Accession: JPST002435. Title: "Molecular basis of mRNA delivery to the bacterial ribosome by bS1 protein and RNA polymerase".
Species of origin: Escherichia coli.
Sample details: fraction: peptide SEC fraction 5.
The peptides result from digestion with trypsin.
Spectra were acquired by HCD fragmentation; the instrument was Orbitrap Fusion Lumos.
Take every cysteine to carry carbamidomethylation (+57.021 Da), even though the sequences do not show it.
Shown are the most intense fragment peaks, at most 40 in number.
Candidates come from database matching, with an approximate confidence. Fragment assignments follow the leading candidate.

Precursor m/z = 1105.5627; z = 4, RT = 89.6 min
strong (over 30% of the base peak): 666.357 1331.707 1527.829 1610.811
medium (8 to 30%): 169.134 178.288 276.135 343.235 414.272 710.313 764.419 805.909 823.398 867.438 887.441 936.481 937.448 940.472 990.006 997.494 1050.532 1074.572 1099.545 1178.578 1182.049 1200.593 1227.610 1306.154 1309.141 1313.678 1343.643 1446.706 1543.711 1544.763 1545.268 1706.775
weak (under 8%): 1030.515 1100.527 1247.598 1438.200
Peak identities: 343.235 y3, 414.272 y4, 937.448 y8, 1050.532 y9, 1331.707 y12, 666.357 y12^2+, 1527.829 y14, 764.419 y14^2+, 1074.572 b11, 940.472 b18^2+, 990.006 b19^2+, 1227.610 b23^2+, 1309.141 b24^2+, 1446.706 b26^2+, 1544.763 b28^2+, 1438.200 b26-NH3^2+, 276.135 int. FQ, 1545.268 b28^2+ isotope
Possible sequences:
- GGHPVNSVLNVTQAEQTFVFDNVYFQPVPALLCEFSAPVK	90%
Modified residues: only the fixed ones; Calculated monoisotopic mass: 4418.2045 Da; Mass error: +3.9 ppm; Intensity explained: 57%; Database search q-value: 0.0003; Organism: Escherichia coli
Another precursor seems to contribute: IEDGINQVQCSVAEYPEAITYLLEQYDR (3+), giving 710.313 y5, 823.398 y6, 936.481 y7, 997.494 b9, 1099.545 y8, 1200.593 y9, 1313.678 y10, 1543.711 b14, 1610.811 y13, 1706.775 b15